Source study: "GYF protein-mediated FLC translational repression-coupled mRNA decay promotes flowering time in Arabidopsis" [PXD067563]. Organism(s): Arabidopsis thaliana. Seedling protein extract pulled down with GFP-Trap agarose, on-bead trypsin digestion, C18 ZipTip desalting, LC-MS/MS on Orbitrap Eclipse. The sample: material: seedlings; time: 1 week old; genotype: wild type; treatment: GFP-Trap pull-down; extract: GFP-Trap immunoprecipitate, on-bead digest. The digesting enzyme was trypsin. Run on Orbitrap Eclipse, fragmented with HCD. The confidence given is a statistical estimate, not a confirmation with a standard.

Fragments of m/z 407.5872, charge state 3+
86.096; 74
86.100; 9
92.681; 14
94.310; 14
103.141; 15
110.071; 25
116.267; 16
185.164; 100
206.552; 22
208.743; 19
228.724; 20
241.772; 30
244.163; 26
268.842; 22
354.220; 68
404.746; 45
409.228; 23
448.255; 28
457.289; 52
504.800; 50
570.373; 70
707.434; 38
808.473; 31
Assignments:
* 244.16 = y2
* 457.29 = y4
* 570.37 = y5
* 707.43 = y6
* 354.22 = y6++
* 808.47 = y7
* 404.75 = y7++
* 448.26 = y8++
* 504.80 = y9++
* 185.16 = a2
* 86.10 = imm L/I
* 110.07 = imm H
Proposed sequence: VILSTHLGRPK
Confidence: 0.99
Monoisotopic mass: 1219.7401 Da
Error: -0.3 ppm
Bonds covered: 7 of 10
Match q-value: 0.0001